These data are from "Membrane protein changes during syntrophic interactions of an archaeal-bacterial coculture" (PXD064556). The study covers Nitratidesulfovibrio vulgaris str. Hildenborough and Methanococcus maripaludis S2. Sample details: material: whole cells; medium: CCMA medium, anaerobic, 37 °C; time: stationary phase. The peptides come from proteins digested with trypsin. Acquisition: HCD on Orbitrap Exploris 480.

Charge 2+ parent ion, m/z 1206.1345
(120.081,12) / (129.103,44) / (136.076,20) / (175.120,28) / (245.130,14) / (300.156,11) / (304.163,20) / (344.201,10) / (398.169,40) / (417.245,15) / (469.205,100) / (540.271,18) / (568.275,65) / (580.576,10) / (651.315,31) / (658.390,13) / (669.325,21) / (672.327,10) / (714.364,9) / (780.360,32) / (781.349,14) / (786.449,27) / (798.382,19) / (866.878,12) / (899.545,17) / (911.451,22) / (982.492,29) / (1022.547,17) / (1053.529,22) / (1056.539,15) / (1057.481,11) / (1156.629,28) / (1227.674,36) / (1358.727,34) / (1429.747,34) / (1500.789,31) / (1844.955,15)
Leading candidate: [Gln->pyro-Glu]-QSAQAVTELAAMAQELQQLIER - strong
Modifications: cyclisation to pyroglutamate on the N-terminus
Formula: C102H171N29O36S
Calculated monoisotopic mass: 2410.2162 Da
Precursor error: +15.8 ppm
Share of listed intensity explained: 73%
Cleavages seen: 15 of 21
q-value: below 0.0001
Species: Nitratidesulfovibrio vulgaris
Order not fixed by the main ion series: Q1-Q4, E8-L9, Q14-E15, Q18-L19
Explained peaks:
(120.081,12) <?> / (129.103,44) <?> / (136.076,20) <?> / (175.120,28) <y1> / (245.130,14) <?> / (300.156,11) <?> / (304.163,20) <y2> / (344.201,10) <?> / (398.169,40) <b4> / (417.245,15) <y3> / (469.205,100) <b5> / (540.271,18) <?> / (568.275,65) <b6> / (580.576,10) <?> / (651.315,31) <b7-18> / (658.390,13) <y5> / (669.325,21) <b7> / (672.327,10) <?> / (714.364,9) <?> / (780.360,32) <b8-18> / (781.349,14) <b8-17> / (786.449,27) <y6> / (798.382,19) <?> / (866.878,12) <?> / (899.545,17) <y7> / (911.451,22) <b9> / (982.492,29) <b10> / (1022.547,17) <?> / (1053.529,22) <b11> / (1056.539,15) <?> / (1057.481,11) <?> / (1156.629,28) <y9> / (1227.674,36) <y10> / (1358.727,34) <y11> / (1429.747,34) <y12> / (1500.789,31) <y13> / (1844.955,15) <?>